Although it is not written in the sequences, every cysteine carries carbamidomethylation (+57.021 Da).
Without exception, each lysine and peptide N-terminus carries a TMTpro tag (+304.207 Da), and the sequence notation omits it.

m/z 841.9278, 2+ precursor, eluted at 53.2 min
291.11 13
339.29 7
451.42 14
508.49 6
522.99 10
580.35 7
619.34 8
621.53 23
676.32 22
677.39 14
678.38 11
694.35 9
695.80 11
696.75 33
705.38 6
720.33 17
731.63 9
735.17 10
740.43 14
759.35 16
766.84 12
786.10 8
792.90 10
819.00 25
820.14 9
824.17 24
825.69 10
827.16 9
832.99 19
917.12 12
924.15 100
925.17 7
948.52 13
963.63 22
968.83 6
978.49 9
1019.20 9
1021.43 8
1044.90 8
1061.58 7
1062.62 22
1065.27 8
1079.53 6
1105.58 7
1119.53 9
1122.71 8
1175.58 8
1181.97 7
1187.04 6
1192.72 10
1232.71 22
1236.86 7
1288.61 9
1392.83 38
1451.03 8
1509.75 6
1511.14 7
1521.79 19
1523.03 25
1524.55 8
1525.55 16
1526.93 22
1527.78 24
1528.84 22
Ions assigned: 291.11 y3 +SAN | 735.17 y8 | 978.49 y10 +NE | 1065.27 y11 +S | 705.38 b4 | 948.52 b6 +NE | 1122.71 b8 +SS | 1236.86 b9 +N | 1392.83 b11 +GV | 1105.58 b8-NH3 | 832.99 prec-H2O++
Proposed peptides:
#1 ISLSNESSNGVSAN 0.85
#2 none of these 0.15
Theoretical neutral mass: 1681.8443 Da
Bond coverage: 6 of 13
Protein: Glycogen phosphorylase, liver form (Pygl, Q9ET01)
Position in protein: 835-848
Precursor neutral mass: 1681.841 Da
Cleavage: one end was not made by the enzyme
Residues the ladder does not order: I1-L3, N5-E6, G10-V11, S12-N14

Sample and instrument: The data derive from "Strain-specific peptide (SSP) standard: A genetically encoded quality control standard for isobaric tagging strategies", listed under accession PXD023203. This one is from Mus musculus. Proteins were proteolysed with trypsin. The mass spectrometer used was Orbitrap Eclipse, with CID as the fragmentation method. Fragments were measured at unit resolution, so match them within 0.5 m/z.